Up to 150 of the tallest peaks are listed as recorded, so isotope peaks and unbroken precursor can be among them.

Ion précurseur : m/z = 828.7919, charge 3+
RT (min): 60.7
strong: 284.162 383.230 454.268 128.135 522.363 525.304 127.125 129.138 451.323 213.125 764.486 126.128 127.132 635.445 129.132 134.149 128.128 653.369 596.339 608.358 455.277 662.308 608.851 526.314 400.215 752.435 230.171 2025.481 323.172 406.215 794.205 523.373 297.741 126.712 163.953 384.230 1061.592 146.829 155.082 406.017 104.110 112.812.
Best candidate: [+42.0106]-AVAVAAAGVLMGSEPGPAEELAK[+304.2071] - 0.90
Elemental formula: C103[13C]7H183N25[15N]2O35S
Calculated monoisotopic mass: 2483.3266 Da
Precursor mass error: +11.0 ppm
Intensity explained: 78%
Bond coverage: 13 of 22
Neutral mass: 2483.354 Da
Residues the ladder does not order: A1-V2, L10-E14, P15-E19
Explained peaks: 284.162 b3 | 383.230 b4 | 454.268 b5 | 128.135 reporter ion | 522.363 y2 | 525.304 b6 | 127.125 reporter ion | 129.138 reporter ion | 451.323 y1 | 213.125 b2 | 764.486 y4 | 126.128 reporter ion | 127.132 reporter ion | 635.445 y3 | 129.132 reporter ion | 134.149 reporter ion | 128.128 reporter ion | 653.369 b8 | 596.339 b7 | 608.358 y9++ | 752.435 b9 | 323.172 internal-PGPA | 384.230 b4 isotope | 155.082 internal-PG

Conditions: Material from Mus musculus was analysed. Medial prefrontal cortex lysed in SDS buffer with protease inhibitors, reduced with DTT, alkylated with iodoacetamide, acetone precipitated, digested, TMT labelled; LC-MS/MS on Orbitrap Fusion Lumos. Conditions of this sample: material: medial prefrontal cortex. Digest: trypsin. Source instrument: Orbitrap Fusion Lumos.